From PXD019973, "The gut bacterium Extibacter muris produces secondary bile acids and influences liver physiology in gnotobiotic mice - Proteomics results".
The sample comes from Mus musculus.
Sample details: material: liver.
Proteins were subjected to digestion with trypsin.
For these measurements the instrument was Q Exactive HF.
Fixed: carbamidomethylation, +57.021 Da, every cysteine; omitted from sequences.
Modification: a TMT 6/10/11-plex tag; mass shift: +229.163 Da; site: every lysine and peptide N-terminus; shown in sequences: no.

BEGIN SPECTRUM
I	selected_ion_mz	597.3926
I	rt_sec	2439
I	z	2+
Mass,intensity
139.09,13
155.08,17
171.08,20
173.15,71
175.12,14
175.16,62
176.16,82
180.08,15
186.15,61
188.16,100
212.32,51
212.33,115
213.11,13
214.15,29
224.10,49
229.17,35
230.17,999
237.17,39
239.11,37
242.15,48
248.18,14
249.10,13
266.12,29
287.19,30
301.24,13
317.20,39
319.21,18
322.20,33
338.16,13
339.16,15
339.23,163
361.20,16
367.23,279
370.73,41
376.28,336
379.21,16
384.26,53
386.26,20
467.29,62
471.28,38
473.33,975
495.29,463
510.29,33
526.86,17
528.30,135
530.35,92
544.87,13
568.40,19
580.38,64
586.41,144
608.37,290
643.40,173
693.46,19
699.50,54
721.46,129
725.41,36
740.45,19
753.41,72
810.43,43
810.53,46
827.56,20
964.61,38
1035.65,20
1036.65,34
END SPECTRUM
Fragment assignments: [(230.17, "cleaved tag"), (287.19, "b_1"), (376.28, "y_1"), (473.33, "y_2"), (568.40, "y_3-H2O"), (580.38, "a_4"), (586.41, "y_3"), (608.37, "b_4"), (693.46, "a_5"), (721.46, "b_5")]
Candidate sequences: {"GLHALPK": 0.80, "something else": 0.20}
Precursor neutral mass: 1192.771 Da